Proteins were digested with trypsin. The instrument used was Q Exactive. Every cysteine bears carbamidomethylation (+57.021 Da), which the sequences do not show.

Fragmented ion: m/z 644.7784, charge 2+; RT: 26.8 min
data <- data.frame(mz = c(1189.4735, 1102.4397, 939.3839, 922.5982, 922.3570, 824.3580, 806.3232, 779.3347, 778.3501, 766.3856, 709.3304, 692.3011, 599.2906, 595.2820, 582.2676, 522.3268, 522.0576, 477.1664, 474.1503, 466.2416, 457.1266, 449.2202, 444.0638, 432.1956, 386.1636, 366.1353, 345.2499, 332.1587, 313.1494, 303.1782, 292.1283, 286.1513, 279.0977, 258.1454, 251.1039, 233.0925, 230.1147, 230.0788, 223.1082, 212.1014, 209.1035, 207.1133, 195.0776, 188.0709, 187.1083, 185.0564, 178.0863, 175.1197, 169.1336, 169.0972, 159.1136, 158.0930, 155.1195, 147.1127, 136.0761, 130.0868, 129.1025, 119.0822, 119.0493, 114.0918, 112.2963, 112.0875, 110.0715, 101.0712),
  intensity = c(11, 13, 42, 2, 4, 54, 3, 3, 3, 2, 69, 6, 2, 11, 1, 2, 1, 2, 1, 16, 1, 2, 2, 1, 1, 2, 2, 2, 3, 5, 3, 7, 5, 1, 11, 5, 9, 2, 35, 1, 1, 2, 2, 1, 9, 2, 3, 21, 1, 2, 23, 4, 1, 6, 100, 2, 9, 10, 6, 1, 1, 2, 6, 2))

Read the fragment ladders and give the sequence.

The neutral mass is 1287.542 Da for the 2+ precursor at m/z 644.7784.

Here is the y series, read from the C-terminus and starting from water plus a proton (19.018):
y1 175.1197: +156.1019 = R
y2 303.1782: +128.0585 = Q
y3 466.2416: +163.0634 = Y
y4 595.2820: +129.0404 = E
y5 709.3304: +114.0484 = N
y6 824.3580: +115.0276 = D
y7 939.3839: +115.0259 = D
y8 1102.4397: +163.0558 = Y
y9 1189.4735: +87.0338 = S
How far from the last y ion to MH+? 99.08 = V

The peptide matched here is VSYDDNEYQR; its mass is calculated as 1287.537 Da.

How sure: 99%
Marked peaks:
y1 175.12
y2 303.18
y3 466.24
y4 595.28
y5 709.33
y6 824.36
y7 939.38
y8 1102.44
y9 1189.47
b2 187.11
y1-NH3 158.09
y2-NH3 286.15
y3-NH3 449.22
y5-NH3 692.30
y7-NH3 922.36
b2-H2O 169.10
b3-H2O 332.16
a2 159.11
internal SY-CO 223.11
internal DN 230.08
internal SY-H2O 233.09
internal SY 251.10
internal YD 279.10
internal YQ 292.13
internal DDNE 474.15
immonium Q 101.07
immonium R-NH3 112.09
immonium Y 136.08